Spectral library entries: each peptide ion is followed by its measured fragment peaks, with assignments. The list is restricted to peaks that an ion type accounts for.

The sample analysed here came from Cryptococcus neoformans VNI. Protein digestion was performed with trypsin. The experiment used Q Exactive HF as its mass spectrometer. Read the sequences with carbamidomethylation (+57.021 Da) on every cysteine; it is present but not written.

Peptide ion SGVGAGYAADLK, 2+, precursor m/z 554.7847
60.045	3	a1
72.081	100	imm. V
84.081	3	imm. K-NH3
86.097	13	imm. L/I
101.071	2	internal GA-CO
117.066	2	a2
129.066	3	internal GA
129.102	10	y1-H2O
130.086	2	y1-NH3
136.076	2	imm. Y
145.061	8	b2
147.113	5	y1
157.097	6	internal GV
216.134	4	a3
226.118	4	b3-H2O
228.134	3	internal VGA
244.129	21	b3
260.197	9	y2
273.156	2	a4
283.140	3	b4-H2O
301.150	7	b4
344.192	9	a5
354.176	4	b5-H2O
372.187	9	b5
375.223	4	y3
411.198	3	b6-H2O
446.260	4	y4
482.757	2	y10++
517.298	6	y5
545.779	5	parent-H2O++
680.363	4	y6
737.381	15	y7
808.417	4	y8
865.440	12	y9
Est. probability: 99%

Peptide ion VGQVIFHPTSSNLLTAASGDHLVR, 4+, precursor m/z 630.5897
70.066	9	imm. P
72.081	100	imm. V
74.061	3	imm. T
84.045	5	imm. Q-NH3
86.097	52	imm. L/I
87.056	4	imm. N
101.071	21	imm. Q
110.071	6	imm. H
120.081	12	imm. F
129.102	14	a2
157.097	18	b2
173.092	2	internal TA
175.119	6	y1
185.165	2	internal VI-CO
186.087	6	internal GQ
197.128	2	internal LT-H2O
200.139	3	internal QV-CO
213.160	3	internal VI
215.139	2	internal LT
216.097	3	internal ASG
228.134	9	internal QV
257.161	4	a3
274.188	2	y2
285.135	5	internal FH
285.156	24	b3
356.229	4	a4
384.223	4	b4
398.243	2	internal GQVI
427.728	3	y8++
463.246	3	y9++
513.769	8	y10++
524.331	3	y4
570.312	4	y11++
580.307	2	y17+++
696.380	4	y6
745.736	2	y21+++
783.409	4	y7
Est. probability: 99%

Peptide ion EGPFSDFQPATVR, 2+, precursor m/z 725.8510
60.045	3	imm. S
70.066	48	imm. P
72.081	12	imm. V
84.045	4	imm. E-H2O
101.071	3	imm. Q
102.055	3	a1
120.081	9	imm. F
175.119	19	y1
187.071	5	b2
217.133	16	internal PF-CO
245.128	8	internal PF
266.113	30	b3-H2O
274.186	10	y2
284.123	6	b3
302.149	4	internal GPF
314.149	4	internal PFS-H2O
332.160	4	internal PFS
375.234	11	y3
403.196	13	a4
413.181	18	b4-H2O
431.192	4	b4
446.272	5	y4
447.185	7	internal PFSD
500.213	13	b5-H2O
518.223	4	b5
543.323	100	y5
615.238	10	b6-H2O
632.817	17	y11++
661.329	4	y12++
671.380	18	y6
818.451	8	y7
933.474	4	y8
Est. probability: 99%

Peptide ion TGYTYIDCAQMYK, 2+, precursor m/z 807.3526
74.061	4	a1
84.081	3	imm. K-NH3
86.097	12	imm. L/I
101.071	2	imm. Q
129.102	10	y1-H2O
130.087	7	y1-NH3
131.082	2	a2
136.076	100	imm. Y
147.113	20	y1
159.076	12	b2
237.123	10	internal YT-CO
247.108	3	internal YT-H2O
265.118	18	internal YT
294.145	2	a3
304.129	3	b3-H2O
310.176	14	y2
322.139	34	b3
395.192	4	a4
405.176	23	b4-H2O
410.172	4	internal YTY-H2O
423.187	22	b4
428.182	2	internal YTY
441.217	13	y3
558.256	7	a5
568.239	13	b5-H2O
569.276	4	y4
586.250	10	b5
640.311	5	y5
671.339	4	a6
681.324	3	b6-H2O
699.331	3	b6
800.343	4	y6
915.367	6	y7
1028.449	2	y8
Est. probability: 99%

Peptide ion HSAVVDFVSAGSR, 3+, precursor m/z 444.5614
60.045	4	imm. S
72.081	100	imm. V
88.040	6	imm. D
110.072	6	imm. H
120.081	83	imm. F
175.119	11	y1
319.172	14	y3
390.209	14	y4
395.203	8	b4
477.241	54	y5
494.272	4	b5
576.309	7	y6
609.298	21	b6
756.366	9	b7
Est. probability: 99%